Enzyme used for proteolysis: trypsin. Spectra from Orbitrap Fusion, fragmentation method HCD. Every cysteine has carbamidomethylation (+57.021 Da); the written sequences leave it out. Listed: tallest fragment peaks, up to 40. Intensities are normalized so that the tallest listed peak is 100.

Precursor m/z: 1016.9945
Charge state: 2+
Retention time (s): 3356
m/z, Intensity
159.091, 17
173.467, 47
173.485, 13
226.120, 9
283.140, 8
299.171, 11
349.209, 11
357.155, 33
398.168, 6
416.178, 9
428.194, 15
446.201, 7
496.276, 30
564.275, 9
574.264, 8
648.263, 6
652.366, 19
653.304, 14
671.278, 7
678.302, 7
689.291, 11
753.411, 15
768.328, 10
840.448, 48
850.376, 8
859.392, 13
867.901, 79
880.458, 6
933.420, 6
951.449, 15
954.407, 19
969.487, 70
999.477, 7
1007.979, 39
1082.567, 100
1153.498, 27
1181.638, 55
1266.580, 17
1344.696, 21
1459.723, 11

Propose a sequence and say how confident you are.
WSTAGADYVIESTGVFTTK, very high, 99%

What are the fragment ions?
159.091 W immonium
349.209 y3
357.155 b3-H2O
428.194 b4-H2O
446.201 b4
496.276 y4
574.264 b6
652.366 y6
671.278 b7-H2O
689.291 b7
753.411 y7
840.448 y8
880.458 y17 2+
933.420 b9-H2O
969.487 y9
1007.979 p-H2O 2+
1082.567 y10
1181.638 y11
1344.696 y12
1459.723 y13
Probable second peptide in the scan: QGLPQGWLAQWDSNYNR, 2+, precursor 1016.98. Ions: b3 299.171, y5 653.304, y6 768.328, y7 954.407, y9 1153.498, y10 1266.580